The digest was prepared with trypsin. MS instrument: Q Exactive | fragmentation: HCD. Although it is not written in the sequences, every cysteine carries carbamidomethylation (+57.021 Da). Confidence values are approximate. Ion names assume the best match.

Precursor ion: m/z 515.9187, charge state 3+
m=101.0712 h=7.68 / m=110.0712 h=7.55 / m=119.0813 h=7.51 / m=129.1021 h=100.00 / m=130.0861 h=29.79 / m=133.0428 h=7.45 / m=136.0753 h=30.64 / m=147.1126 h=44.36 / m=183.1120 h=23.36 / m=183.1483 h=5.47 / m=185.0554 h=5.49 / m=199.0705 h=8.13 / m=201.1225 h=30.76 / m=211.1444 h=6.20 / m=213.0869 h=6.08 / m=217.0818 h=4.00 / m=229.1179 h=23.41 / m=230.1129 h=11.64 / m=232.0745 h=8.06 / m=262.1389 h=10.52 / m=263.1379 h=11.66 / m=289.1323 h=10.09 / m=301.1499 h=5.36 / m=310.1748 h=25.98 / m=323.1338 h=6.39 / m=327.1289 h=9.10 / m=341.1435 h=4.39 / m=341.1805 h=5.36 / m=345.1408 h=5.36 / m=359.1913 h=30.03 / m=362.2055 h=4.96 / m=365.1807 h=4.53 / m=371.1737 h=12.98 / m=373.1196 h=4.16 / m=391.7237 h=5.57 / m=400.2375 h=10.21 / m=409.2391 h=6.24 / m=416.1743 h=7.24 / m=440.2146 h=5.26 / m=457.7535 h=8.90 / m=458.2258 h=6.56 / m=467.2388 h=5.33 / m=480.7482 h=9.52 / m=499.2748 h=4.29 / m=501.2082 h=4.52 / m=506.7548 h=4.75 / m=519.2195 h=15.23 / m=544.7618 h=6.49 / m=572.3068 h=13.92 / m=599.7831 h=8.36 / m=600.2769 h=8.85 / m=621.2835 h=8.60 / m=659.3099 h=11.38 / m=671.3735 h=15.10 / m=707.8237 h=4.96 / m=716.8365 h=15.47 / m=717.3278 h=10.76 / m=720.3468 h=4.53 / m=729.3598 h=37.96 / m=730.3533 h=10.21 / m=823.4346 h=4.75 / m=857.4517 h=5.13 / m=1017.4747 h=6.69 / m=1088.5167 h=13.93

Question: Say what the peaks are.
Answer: 147.1126 y1, 262.1389 y2, 359.1913 y3, 519.2195 y4, 729.3598 y6, 365.1807 y6^2+, 857.4517 y7, 1017.4747 y8, 1088.5167 y9, 544.7618 y9^2+, 659.3099 y11^2+, 716.8365 y12^2+, 229.1179 b2, 458.2258 b4, 129.1021 y1-H2O, 130.0861 y1-NH3, 341.1805 y3-H2O, 501.2082 y4-H2O, 599.7831 y10-H2O^2+, 600.2769 y10-NH3^2+, 707.8237 y12-H2O^2+, 440.2146 b4-H2O, 201.1225 a2, 183.1483 internal PL-CO, 199.0705 internal DT-H2O, 211.1444 internal PL, 213.0869 internal PD, 217.0818 internal DT, 230.1129 internal TQ, 232.0745 internal AC, 289.1323 internal CK, 301.1499 internal TQA, 327.1289 internal DTQ-H2O, 345.1408 internal DTQ, 371.1737 internal PLC, 416.1743 internal DTQA, 101.0712 Q immonium, 133.0428 C(cam) immonium

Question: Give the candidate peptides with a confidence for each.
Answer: IDTQACKPLCPDK
Est. probability: 99%

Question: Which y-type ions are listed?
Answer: y1, y2, y3, y4, y6, y7, y8, y9, y11 and y12.

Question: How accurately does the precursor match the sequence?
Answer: The calculated value is m/z 515.9182, and the resulting error is +1.0 ppm.

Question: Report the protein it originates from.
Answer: Alpha-2-HS-glycoprotein 1 (ahsg1, A0A1S3KKE9), residues 221 to 233.